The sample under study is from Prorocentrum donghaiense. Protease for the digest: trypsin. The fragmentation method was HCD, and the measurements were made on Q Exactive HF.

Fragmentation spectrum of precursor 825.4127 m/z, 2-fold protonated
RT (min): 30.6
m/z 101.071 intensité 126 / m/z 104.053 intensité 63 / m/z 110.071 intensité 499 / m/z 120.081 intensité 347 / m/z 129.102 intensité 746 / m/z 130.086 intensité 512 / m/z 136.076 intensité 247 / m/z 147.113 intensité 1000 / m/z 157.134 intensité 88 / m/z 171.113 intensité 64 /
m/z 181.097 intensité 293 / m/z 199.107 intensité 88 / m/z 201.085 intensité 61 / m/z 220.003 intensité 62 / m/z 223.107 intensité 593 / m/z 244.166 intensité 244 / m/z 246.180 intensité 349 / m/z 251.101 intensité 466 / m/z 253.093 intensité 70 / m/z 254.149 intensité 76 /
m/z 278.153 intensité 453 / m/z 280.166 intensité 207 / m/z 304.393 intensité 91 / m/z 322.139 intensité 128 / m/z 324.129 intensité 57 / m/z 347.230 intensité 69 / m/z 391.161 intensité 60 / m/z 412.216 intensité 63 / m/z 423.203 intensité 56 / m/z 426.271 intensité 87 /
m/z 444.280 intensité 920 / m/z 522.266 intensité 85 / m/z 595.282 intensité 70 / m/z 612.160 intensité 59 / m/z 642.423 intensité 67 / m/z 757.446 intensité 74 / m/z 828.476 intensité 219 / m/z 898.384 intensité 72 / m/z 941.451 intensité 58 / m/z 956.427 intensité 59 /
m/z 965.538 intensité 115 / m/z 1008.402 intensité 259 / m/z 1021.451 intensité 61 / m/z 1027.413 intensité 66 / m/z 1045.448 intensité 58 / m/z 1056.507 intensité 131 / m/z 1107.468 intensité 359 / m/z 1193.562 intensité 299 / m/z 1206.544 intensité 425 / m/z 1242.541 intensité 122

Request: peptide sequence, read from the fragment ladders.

At charge 2+, a precursor m/z of 825.4127 gives a neutral mass of 1648.811 Da.

Stepping through the y ions from the C-terminus, beginning from water plus a proton (19.018):
y1 147.113: +128.095 = K
y2 246.180: +99.067 = V
y3 347.230: +101.050 = T
y4 444.280: +97.050 = P
y6 642.423: +198.143 = a mass that would fit V + V
y7 757.446: +115.023 = D
y8 828.476: +71.030 = A
y9 965.538: +137.062 = H
Step from the last y ion to MH+: 684.28 = a gap, not read here

Take a proton (1.007) as the start and read the b series from the N-terminus:
b2 251.101: +250.094 = a gap consistent with C + F, or S + Y
b3 322.139: +71.038 = A
b(n) 1008.402: +686.263 = a gap, not read here
b(n) 1107.468: +99.066 = V
b(n) 1206.544: +99.076 = V

Joining the ladders at b 322.139 and y 965.538: 363.15 = a gap, not read here

Sequence with mass gaps: <250.094>A<363.15>HADVVPTVK.

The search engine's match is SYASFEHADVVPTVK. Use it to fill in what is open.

The gap of 250.094 is SY, calculated 250.095.
The gap of 363.15 is SFE, calculated 363.143.
Peptide mass: 1648.810 Da (calculated).

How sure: 99%
Identified fragments:
147.11 → y1+
444.28 → y4+
129.10 → y1-H2O+
223.11 → a2+
130.09 → y1-NH3+
110.07 → imm(H)
251.10 → b2+
1206.54 → b11+
1107.47 → b10+
246.18 → y2+
120.08 → imm(F)
181.10 → int PT-H2O
1008.40 → b9+
136.08 → imm(Y)
828.48 → y8+
322.14 → b3+
965.54 → y9+
199.11 → int PT
426.27 → y4-H2O+
757.45 → y7+
347.23 → y3+
642.42 → y6+
171.11 → int PT-CO
391.16 → b4-H2O+
324.13 → int HAD